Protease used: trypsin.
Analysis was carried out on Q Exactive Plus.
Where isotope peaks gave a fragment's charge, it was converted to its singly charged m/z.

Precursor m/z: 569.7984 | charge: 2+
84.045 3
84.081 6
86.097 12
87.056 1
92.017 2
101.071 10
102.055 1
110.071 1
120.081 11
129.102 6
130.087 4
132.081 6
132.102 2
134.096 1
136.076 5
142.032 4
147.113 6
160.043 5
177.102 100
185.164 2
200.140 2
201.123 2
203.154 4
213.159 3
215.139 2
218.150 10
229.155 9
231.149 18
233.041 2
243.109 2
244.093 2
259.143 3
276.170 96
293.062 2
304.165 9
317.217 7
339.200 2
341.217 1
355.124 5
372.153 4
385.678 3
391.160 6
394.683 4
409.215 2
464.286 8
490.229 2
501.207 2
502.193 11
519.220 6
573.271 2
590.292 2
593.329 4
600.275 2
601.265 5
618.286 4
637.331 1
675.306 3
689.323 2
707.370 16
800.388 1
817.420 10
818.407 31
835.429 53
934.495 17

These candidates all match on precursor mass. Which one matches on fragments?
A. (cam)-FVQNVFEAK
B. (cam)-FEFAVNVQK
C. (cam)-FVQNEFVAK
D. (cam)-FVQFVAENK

Answer: C
Looking at matched b and y ions, we get 7 for A, 2 for B, 10 for C and 5 for D.

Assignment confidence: 0.85
Labelled peaks: 84.045 imm E-H2O, 84.081 imm K-NH3, 87.056 imm N, 101.071 imm Q, 102.055 imm E, 120.081 imm F, 129.102 y1-H2O, 130.087 y1-NH3, 147.113 y1, 177.102 a1, 200.140 y2-H2O, 201.123 y2-NH3, 218.150 y2, 243.109 int QN, 244.093 int NE, 276.170 a2, 304.165 b2, 317.217 y3, 372.153 int QNE, 391.160 int NEF, 409.215 y7-H2O++, 464.286 y4, 490.229 int NEFV, 519.220 int QNEF, 593.329 y5, 675.306 b5, 707.370 y6, 817.420 y7-H2O, 818.407 y7-NH3, 835.429 y7, 934.495 y8